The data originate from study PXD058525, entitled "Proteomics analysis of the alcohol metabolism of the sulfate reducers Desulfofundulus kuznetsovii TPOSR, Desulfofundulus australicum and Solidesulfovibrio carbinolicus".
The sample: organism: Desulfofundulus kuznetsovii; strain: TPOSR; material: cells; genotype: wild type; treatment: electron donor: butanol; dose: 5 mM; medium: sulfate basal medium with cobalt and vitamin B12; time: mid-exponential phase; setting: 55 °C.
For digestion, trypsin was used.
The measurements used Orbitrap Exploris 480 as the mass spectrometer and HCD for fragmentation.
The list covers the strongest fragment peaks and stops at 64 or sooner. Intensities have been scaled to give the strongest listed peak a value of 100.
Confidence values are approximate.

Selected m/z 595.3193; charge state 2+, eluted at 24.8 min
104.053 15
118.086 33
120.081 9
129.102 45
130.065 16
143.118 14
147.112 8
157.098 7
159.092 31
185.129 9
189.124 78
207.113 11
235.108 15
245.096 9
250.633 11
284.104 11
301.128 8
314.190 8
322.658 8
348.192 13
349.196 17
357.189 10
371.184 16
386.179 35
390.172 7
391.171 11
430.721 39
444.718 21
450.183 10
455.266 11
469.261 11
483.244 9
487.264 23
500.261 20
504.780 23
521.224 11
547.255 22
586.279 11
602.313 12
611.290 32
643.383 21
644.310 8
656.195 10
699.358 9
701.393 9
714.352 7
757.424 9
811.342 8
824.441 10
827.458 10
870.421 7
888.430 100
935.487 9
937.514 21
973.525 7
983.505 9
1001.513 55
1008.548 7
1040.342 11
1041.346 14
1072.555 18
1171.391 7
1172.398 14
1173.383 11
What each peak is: 118.09 -> y(1); 189.12 -> y(2); 643.38 -> y(6); 547.26 -> b(5); 644.31 -> b(6); 322.66 -> b(6)^2; 371.18 -> b(7)^2; 888.43 -> b(8); 444.72 -> b(8)^2; 1001.51 -> b(9); 1072.56 -> b(10); 870.42 -> b(8)-H2O; 937.51 -> b(9)-CH4SO; 983.51 -> b(9)-H2O; 1008.55 -> b(10)-CH4SO; 973.53 -> a(9); 455.27 -> int PPFI; 699.36 -> int PM[Oxidation]PPFI; 104.05 -> imm M; 120.08 -> imm F
Top hit: SSKPM[Oxidation]PPFIAV
Match confidence: high
Molecular formula: C55H88N12O15S | Monoisotopic mass: 1188.6213 Da | Precursor mass error: +2.3 ppm | Matched intensity: 43% | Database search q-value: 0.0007